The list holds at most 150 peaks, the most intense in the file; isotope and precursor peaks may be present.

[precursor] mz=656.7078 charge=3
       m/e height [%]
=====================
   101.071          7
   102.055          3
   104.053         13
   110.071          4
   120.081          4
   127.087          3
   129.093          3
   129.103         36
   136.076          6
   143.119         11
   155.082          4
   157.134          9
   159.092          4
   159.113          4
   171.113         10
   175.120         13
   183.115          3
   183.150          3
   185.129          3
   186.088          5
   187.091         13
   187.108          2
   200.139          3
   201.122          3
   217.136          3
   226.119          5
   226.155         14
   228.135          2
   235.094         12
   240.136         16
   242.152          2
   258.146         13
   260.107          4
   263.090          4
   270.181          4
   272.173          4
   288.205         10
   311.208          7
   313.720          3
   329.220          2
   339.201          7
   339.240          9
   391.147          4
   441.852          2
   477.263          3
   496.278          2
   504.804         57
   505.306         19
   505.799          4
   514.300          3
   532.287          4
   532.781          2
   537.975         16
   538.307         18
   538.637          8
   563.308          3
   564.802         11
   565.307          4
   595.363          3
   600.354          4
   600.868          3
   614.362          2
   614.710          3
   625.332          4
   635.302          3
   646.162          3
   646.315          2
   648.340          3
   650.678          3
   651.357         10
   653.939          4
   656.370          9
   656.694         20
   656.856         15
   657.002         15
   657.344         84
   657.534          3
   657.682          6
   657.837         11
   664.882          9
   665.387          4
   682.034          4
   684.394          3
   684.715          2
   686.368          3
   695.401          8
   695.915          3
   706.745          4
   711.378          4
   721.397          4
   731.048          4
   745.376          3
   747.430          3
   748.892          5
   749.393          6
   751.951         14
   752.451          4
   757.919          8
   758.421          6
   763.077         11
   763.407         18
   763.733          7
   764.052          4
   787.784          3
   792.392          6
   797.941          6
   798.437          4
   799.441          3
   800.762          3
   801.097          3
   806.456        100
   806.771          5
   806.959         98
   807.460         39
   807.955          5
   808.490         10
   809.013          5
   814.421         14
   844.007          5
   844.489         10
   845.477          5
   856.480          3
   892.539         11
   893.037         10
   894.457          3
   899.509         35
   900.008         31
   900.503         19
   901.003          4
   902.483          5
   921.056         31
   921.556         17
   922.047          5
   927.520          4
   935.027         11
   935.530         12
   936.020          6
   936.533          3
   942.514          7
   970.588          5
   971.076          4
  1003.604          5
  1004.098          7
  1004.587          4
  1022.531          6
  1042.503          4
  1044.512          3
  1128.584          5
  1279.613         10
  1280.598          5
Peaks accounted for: Q immonium = 101.07, E immonium = 102.06, a2 = 143.12, W immonium = 159.09, b2 = 171.11, y1 = 175.12, b3-H2O = 240.14, b3 = 258.15, b4-H2O = 339.20, y10²⁺ = 600.35, y11²⁺ = 664.88, y11²⁺ M+1 = 665.39, y12²⁺ = 757.92, y12²⁺ M+1 = 758.42, y13-NH3²⁺ = 797.94, y13-NH3²⁺ M+1 = 798.44, y13²⁺ = 806.46, y13²⁺ M+1 = 806.96, y13²⁺ M+2 = 807.46, y13²⁺ M+3 = 807.96, y15²⁺ = 899.51, y15²⁺ M+1 = 900.01, y15²⁺ M+2 = 900.50, y15²⁺ M+3 = 901.00, y16²⁺ = 935.03, y16²⁺ M+1 = 935.53
Matches:
1. VASVPWEVTELLRQKGR: high, 99%
Modified residues: none
Mass error: +3.2 ppm
Share of listed intensity explained: 34%
Source protein: Succinate--CoA ligase [ADP-forming] subunit alpha (sucD, A0A8S0VX09)
Protein positions: 272-288
Observed mass: 1967.102 Da

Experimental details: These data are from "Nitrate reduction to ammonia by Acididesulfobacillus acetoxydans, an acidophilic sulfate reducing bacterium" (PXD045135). Organism(s): Acididesulfobacillus acetoxydans. Experimental condition: strain: DSM 29876; material: cells; medium: anoxic basal medium with glycerol and yeast extract; time: mid-exponential phase; treatment: sulfate as electron acceptor (20 mM sulfate). Digestion enzyme: trypsin. Spectra were recorded on Orbitrap Exploris 480 using HCD fragmentation.